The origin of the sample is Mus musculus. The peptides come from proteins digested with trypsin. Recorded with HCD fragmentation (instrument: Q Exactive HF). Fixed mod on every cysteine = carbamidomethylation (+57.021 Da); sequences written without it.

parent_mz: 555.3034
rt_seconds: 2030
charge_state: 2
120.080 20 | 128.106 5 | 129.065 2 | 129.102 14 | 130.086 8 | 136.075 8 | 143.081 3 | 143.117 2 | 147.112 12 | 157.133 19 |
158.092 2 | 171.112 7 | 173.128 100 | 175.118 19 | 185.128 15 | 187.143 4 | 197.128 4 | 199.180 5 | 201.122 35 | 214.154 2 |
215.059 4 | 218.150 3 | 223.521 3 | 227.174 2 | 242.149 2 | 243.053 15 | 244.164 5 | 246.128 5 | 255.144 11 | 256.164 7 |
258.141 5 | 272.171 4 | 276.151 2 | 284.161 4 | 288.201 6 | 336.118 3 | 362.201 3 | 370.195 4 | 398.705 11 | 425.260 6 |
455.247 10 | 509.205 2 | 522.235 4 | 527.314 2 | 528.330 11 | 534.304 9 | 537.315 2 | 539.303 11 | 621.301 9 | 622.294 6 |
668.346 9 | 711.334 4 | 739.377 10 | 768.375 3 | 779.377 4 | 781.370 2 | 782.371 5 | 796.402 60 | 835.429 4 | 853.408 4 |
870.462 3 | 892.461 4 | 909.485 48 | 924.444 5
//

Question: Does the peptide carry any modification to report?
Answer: No reportable modification.

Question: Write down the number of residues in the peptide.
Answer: The peptide has 10 residues.

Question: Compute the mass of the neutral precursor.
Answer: The neutral mass is 1108.592 Da, from (m/z − 1.00728) × 2.

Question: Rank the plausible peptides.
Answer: SILGAENHLR
Estimated probability: 99%

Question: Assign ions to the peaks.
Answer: 129.07 int. GA, 143.12 int. LG-CO, 158.09 y1-NH3, 171.11 int. LG, 173.13 a2, 175.12 y1, 199.18 int. IL-CO, 201.12 b2, 227.17 int. IL, 242.15 int. LGA, 288.20 y2, 370.20 y6++, 398.71 y7++, 425.26 y3, 455.25 y8++, 539.30 y4, 668.35 y5, 739.38 y6, 779.38 y7-NH3, 796.40 y7, 892.46 y8-NH3, 909.49 y8

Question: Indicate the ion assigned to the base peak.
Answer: The ion observed at m/z 173.128 is a2. It represents the first 2 residues (SI), charge 1+, minus CO.

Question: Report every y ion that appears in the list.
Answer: y1, y2, y3, y4, y5, y6, y7 and y8.